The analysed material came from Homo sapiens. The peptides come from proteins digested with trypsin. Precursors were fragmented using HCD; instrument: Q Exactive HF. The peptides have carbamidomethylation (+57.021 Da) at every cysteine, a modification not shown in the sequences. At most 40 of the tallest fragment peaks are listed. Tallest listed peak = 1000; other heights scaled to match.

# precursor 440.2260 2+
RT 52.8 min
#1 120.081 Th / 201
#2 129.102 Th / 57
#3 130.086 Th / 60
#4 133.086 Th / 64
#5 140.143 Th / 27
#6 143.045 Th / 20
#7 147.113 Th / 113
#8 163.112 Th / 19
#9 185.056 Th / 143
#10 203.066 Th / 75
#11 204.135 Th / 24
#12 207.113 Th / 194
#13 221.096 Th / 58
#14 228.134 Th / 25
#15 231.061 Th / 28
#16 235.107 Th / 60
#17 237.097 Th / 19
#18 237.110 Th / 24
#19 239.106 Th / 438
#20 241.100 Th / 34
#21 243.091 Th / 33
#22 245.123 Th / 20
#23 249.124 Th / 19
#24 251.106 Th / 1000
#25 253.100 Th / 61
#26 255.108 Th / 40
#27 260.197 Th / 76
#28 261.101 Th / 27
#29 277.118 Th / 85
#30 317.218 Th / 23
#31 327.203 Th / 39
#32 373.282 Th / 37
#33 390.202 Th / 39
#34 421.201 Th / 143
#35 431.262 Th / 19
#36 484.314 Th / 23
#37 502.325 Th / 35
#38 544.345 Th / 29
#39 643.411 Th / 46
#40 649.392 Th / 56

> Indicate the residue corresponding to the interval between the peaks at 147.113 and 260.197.
The separation is 113.084, consistent with leucine or isoleucine (L/I) at residue mass 113.084.

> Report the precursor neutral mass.
878.437 Da [(m/z − 1.00728) × 2].

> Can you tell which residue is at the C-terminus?
The residue is lysine (K).

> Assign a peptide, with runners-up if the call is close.
DDFEILK
Confidence: 0.99

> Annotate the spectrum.
120.08 -> F immonium, 129.10 -> y1-18, 130.09 -> y1-17, 147.11 -> y1, 203.07 -> a2, 231.06 -> b2, 260.20 -> y2, 373.28 -> y3, 484.31 -> y4-18, 502.33 -> y4, 649.39 -> y5
Another precursor seems to contribute: SFVLNLGK (2+, m/z 439.26): 204.14 -> y2, 235.11 -> b2, 317.22 -> y3, 431.26 -> y4, 544.35 -> y5, 643.41 -> y6